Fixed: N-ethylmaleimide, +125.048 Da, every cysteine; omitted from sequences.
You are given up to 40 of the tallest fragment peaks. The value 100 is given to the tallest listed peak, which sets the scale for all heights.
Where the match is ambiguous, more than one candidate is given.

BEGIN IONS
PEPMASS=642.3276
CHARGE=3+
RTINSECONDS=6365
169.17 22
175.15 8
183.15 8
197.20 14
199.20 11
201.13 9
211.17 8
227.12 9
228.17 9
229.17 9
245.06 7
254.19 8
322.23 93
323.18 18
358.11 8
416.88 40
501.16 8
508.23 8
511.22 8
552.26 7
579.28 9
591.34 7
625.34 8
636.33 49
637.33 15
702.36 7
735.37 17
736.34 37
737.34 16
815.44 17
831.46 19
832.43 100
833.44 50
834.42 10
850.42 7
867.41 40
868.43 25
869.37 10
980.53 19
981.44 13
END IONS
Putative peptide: LAM[+15.9949]QEFMILPVGAAN[+0.9840]FR
Reliability: 75%
Runners-up: LAMQEFM[+15.9949]ILPVGAAN[+0.9840]FR (20%)
Too few site-determining ions to place the modification firmly.
Protein: Alpha-enolase (ENO1, P06733); Residues: 163-179; Species: Homo sapiens; Neutral mass: 1923.961 Da
Marked peaks (best match):
175.15 y1
322.23 y2
416.88 y8²⁺
508.23 y4
579.28 y5
636.33 y6
637.33 y6 iso1
735.37 y7
736.34 b6
737.34 b6 iso1
815.44 y8-NH3
832.43 y8
833.44 y8 iso1
850.42 b7-NH3
867.41 b7
868.43 b7 iso1
980.53 b8
981.44 b8 iso1

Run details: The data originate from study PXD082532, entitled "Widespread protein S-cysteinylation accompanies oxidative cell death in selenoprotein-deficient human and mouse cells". The study covers Homo sapiens and Mus musculus. Experimental condition: extract: in-gel tryptic digest. Protein digestion was performed with trypsin. Recorded with HCD fragmentation (instrument: Orbitrap Fusion Lumos). Fragment m/z values are accurate only to about 0.5.